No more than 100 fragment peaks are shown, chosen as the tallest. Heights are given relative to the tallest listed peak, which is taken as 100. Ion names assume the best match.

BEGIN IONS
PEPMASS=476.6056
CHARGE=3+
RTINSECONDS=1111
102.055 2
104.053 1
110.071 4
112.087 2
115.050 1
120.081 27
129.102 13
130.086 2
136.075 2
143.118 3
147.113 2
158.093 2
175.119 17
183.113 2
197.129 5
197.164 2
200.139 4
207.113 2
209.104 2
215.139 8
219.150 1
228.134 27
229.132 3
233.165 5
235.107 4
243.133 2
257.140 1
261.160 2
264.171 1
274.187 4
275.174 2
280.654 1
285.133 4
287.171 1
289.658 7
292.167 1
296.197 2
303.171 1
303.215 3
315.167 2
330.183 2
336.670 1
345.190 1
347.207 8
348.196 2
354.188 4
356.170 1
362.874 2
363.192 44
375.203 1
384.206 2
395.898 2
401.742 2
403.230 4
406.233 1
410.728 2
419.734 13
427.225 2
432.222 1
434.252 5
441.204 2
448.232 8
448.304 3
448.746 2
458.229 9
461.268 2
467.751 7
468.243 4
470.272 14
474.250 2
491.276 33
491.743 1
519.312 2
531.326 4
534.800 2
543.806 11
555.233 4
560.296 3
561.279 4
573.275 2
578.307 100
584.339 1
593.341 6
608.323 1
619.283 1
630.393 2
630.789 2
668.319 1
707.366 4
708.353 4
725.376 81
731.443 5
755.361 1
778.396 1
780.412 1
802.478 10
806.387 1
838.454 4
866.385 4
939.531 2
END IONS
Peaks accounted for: 175.119 [y1] | 274.187 [y2] | 403.230 [y3] | 531.326 [y4] | 630.393 [y5] | 731.443 [y6] | 802.478 [y7] | 401.742 [y7^2] | 939.531 [y8] | 470.272 [y8^2] | 543.806 [y9^2] | 362.874 [y9^3] | 593.341 [y10^2] | 395.898 [y10^3] | 243.133 [b2] | 158.093 [y1-NH3] | 461.268 [y8-H2O^2] | 534.800 [y9-H2O^2] | 584.339 [y10-H2O^2] | 608.323 [b5-H2O] | 102.055 [a1] | 215.139 [a2] | 356.170 [FHA internal] | 384.206 [VFH internal] | 110.071 [immonium H] | 112.087 [immonium R-NH3] | 120.081 [immonium F]
Assignment: ELVFHATVKEVR
Reliability: secure, 99%
Share of listed intensity explained: 22%
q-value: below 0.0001
Protein match: Trigger factor (tig, B2UQZ3)
Location: 239-250
Neutral mass: 1426.795 Da
Stretches of unproven order: E1-L2

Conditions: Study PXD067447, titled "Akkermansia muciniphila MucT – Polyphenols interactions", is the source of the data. Biological source: Akkermansia muciniphila ATCC BAA-835. Conditions of this sample: strain: MucT (ATCC BAA-835); material: cells; medium: basal medium; treatment: vehicle control; time: 21 h. Proteins were subjected to digestion with trypsin. Spectra from Orbitrap Exploris 480, fragmentation method HCD.